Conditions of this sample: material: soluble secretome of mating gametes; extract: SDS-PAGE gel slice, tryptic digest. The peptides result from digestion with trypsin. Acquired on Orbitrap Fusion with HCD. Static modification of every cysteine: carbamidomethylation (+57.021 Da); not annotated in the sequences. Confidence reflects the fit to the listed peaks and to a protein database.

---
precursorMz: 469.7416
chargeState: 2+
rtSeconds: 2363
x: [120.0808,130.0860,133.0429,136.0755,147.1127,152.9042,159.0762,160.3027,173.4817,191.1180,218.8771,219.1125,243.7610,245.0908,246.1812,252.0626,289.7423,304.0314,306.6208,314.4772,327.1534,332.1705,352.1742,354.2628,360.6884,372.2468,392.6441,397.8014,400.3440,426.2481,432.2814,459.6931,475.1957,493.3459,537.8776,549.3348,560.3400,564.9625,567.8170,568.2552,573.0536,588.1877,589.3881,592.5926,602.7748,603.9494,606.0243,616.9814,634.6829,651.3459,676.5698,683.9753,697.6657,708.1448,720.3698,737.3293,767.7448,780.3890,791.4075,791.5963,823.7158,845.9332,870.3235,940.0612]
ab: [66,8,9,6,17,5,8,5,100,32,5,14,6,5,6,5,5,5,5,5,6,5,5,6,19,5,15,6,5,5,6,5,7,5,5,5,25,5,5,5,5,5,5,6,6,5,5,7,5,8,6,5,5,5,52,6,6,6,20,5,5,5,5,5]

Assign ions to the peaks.
y(1) (147.1127); y(2) (246.1812); y(4) (432.2814); y(6) (560.3400); y(7) (720.3698); y(7)²⁺ (360.6884); y(8) (791.4075); b(2) (219.1125); y(1)-NH3 (130.0860); y(7)-NH3²⁺ (352.1742); a(2) (191.1180); int. AS (159.0762); imm F (120.0808); imm C(cam) (133.0429)

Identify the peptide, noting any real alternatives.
{"FACGASVVK": "99%"}

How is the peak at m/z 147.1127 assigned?
At m/z 147.1127: y(1), corresponding to the last residue (K), charge 1+.

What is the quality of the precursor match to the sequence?
The expected m/z is 469.7418, making the error -0.5 ppm.

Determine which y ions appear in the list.
y1, y2, y4, y6, y7 and y8.

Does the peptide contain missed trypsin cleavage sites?
There are none.